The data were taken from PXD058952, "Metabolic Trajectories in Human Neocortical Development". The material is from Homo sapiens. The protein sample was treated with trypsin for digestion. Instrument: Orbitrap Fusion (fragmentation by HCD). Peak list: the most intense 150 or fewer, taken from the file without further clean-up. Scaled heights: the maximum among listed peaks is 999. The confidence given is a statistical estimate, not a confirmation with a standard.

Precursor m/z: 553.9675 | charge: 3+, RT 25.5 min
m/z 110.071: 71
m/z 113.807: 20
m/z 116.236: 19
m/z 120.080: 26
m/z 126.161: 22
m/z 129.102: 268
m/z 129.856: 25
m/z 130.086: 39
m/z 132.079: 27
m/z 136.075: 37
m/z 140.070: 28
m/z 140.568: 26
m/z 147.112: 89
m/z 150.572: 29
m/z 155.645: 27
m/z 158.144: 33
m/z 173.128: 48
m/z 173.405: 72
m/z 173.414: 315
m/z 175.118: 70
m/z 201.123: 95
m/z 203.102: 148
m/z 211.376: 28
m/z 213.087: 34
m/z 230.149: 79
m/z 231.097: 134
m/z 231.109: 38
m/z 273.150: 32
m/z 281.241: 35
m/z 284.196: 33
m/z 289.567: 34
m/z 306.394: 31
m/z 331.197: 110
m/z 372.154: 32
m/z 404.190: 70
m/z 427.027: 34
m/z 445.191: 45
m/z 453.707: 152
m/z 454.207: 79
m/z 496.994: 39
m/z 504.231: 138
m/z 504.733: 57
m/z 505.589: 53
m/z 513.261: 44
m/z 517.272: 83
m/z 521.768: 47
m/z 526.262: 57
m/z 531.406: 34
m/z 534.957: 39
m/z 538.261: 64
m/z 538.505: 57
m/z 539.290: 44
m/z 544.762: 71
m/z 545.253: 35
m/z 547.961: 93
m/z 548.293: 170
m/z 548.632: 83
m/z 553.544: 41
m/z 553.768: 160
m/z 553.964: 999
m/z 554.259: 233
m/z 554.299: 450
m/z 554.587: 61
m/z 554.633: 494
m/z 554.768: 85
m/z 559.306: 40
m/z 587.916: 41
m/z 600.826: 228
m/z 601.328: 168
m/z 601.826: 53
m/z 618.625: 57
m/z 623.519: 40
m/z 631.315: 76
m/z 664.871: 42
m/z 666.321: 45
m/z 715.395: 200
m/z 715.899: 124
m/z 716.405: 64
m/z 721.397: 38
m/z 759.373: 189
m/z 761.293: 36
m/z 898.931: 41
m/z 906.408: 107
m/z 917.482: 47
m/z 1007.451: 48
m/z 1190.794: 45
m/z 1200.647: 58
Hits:
- TETKPSVTEKEVPSK (0.99)
PTMs: none
Formula: C71H122N18O27
Backbone bonds with an ion: 6 of 14
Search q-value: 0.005
Source protein: Microtubule-associated protein 1B (MAP1B, P46821)
Position in protein: 596-610
Protein's organism: Homo sapiens
Labelled peaks: 147.112 -> y1+, 331.197 -> y3+, 559.306 -> y5+, 1200.647 -> y11+, 600.826 -> y11++, 664.871 -> y12++, 715.395 -> y13++, 231.097 -> b2+, 129.102 -> y1-H2O+, 130.086 -> y1-NH3+, 213.087 -> b2-H2O+, 203.102 -> a2+, 547.961 -> precursor-H2O+++, 548.293 -> precursor-NH3+++, 553.964 -> precursor+++, 548.632 -> precursor-NH3+++ isotope, 554.299 -> precursor+++ isotope, 554.633 -> precursor+++ 2nd isotope, 601.328 -> y11++ isotope, 601.826 -> y11++ 2nd isotope, 715.899 -> y13++ isotope, 716.405 -> y13++ 2nd isotope
Probably co-isolated: VTM(ox)QNLNDR (2+, m/z 553.77): 175.118 -> y1+, 201.123 -> b2+, 404.190 -> y3+, 517.272 -> y4+, 631.315 -> y5+, 759.373 -> y6+, 906.408 -> y7+, 1007.451 -> y8+